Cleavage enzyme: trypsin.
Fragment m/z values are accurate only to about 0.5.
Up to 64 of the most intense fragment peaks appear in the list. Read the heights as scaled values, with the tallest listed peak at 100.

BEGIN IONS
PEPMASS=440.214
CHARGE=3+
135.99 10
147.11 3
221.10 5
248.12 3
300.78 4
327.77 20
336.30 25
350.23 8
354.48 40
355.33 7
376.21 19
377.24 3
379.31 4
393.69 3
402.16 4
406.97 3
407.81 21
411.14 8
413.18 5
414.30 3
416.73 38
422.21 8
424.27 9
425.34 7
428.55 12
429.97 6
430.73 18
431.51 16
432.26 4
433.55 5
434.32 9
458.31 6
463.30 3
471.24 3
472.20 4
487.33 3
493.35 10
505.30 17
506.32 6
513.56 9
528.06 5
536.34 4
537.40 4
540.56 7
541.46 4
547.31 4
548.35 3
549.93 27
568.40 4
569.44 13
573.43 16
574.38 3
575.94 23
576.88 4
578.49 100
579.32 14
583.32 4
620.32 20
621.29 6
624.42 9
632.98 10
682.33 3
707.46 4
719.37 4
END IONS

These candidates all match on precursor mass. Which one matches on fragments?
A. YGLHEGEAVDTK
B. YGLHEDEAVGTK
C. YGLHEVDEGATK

Select C (YGLHEVDEGATK). Matched fragment ions of the b and y series: 12 for A, 13 for B and 17 for C.

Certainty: confident
Ion assignments: 135.99 (immonium Y), 147.11 (y1), 221.10 (b2), 248.12 (y2), 350.23 (b6++), 376.21 (y4), 377.24 (y4 13C), 407.81 (b7++), 434.32 (precursor-H2O+++), 471.24 (b4), 493.35 (y9++), 505.30 (y5), 506.32 (y5 13C), 536.34 (b10++), 549.93 (y10++), 569.44 (y11-H2O++), 578.49 (y11++), 620.32 (y6), 621.29 (y6 13C), 719.37 (y7)